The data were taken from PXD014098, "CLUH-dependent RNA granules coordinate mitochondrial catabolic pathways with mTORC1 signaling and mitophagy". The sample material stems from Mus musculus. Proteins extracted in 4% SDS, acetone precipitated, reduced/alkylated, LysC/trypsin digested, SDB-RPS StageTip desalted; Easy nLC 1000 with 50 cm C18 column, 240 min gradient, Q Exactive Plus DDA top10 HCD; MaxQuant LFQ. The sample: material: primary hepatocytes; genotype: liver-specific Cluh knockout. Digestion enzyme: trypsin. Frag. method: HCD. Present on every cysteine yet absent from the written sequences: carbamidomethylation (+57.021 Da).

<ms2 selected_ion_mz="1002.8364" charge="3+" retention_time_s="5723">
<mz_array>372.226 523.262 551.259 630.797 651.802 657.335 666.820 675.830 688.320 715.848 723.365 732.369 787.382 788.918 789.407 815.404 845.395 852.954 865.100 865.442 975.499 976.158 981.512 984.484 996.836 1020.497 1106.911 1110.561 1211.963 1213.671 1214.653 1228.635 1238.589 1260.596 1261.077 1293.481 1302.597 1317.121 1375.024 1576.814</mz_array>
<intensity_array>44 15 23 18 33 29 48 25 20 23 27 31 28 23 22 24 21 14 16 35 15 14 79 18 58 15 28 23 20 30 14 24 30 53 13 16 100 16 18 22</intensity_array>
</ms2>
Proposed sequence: ALNDHHVYLEGTLLKPNM[+15.9949]VTAGHACTK
Estimated confidence: very likely
Molecular formula: C130H208N38O40S2
Monoisotopic mass: 3005.4851 Da
Share of listed intensity explained: 57%
Cleavages seen: 8 of 26
From protein: Fructose-bisphosphate aldolase B (Aldob, Q91Y97)
Protein positions: 216-242
Taxon: Mus musculus
Precursor neutral mass: 3005.487 Da
Peak annotations: {"y8": 845.395, "y12": 1302.597, "y12 2+": 651.802, "y13 2+": 715.848, "y20 2+": 1110.561, "y22 2+": 1228.635, "b5": 551.259, "b6": 688.320, "b7": 787.382, "b12 2+": 675.830, "b13 2+": 732.369, "b14": 1576.814, "b14 2+": 788.918, "b15 2+": 852.954, "b9-H2O 2+": 523.262, "b12-H2O 2+": 666.820, "b13-H2O 2+": 723.365, "precursor-CH4SO 3+": 981.512, "precursor-H2O 3+": 996.836}